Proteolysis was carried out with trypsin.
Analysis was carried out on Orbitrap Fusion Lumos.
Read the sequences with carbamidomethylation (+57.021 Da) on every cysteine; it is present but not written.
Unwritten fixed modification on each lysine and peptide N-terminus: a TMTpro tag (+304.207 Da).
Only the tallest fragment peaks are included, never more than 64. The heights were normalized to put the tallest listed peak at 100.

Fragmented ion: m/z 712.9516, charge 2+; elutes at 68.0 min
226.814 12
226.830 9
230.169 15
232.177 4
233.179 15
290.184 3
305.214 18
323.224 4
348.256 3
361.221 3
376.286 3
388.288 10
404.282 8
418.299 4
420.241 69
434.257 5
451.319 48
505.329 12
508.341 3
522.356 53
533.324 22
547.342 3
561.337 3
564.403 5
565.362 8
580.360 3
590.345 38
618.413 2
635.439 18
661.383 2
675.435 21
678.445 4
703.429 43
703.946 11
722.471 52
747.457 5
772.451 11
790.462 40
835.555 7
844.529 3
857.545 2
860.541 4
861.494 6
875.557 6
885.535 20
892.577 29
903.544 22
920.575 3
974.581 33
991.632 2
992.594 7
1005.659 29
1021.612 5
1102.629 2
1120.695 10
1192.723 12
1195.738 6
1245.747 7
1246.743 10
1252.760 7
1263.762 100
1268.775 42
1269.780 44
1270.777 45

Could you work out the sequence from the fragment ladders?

The precursor ion at m/z 712.9516 carries charge 2+, so its neutral mass is 1423.889 Da.

y series, C-terminal end first, starting from the mass of water plus a proton (19.018):
y1 451.319: +432.301 = K(+304.21)
y2 522.356: +71.037 = A
y3 635.439: +113.083 = L/I
y4 722.471: +87.032 = S
y5 835.555: +113.084 = L/I
y6 892.577: +57.022 = G
y7 1005.659: +113.082 = L/I
Difference between MH+ and the last y ion: 419.24 = D with the terminal +304.21

b ions read from the N-terminal end; the starting point is a proton (1.007):
b1 420.241: +419.234 = D with the terminal +304.21
b2 533.324: +113.083 = L/I
b3 590.345: +57.021 = G
b4 703.429: +113.084 = L/I
b5 790.462: +87.033 = S
b6 903.544: +113.082 = L/I
b7 974.581: +71.037 = A
The gap from the last b ion to the whole peptide (MH+, less water) is 432.30, which corresponds to K(+304.21)

DIGISIAK matches; calculated mass 1423.890 Da. The masses do not tell L from I, so that choice is not read from the ladders.

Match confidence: firm
Peak assignments:
| m/z | ion |
|---|---|
| 305.214 | tag ion |
| 420.241 | b1 |
| 451.319 | y1 |
| 505.329 | a2 |
| 522.356 | y2 |
| 533.324 | b2 |
| 590.345 | b3 |
| 618.413 | y3-NH3 |
| 635.439 | y3 |
| 675.435 | a4 |
| 703.429 | b4 |
| 703.946 | prec-H2O++ |
| 722.471 | y4 |
| 772.451 | b5-H2O |
| 790.462 | b5 |
| 835.555 | y5 |
| 875.557 | y6-NH3 |
| 885.535 | b6-H2O |
| 892.577 | y6 |
| 903.544 | b6 |
| 974.581 | b7 |
| 1005.659 | y7 |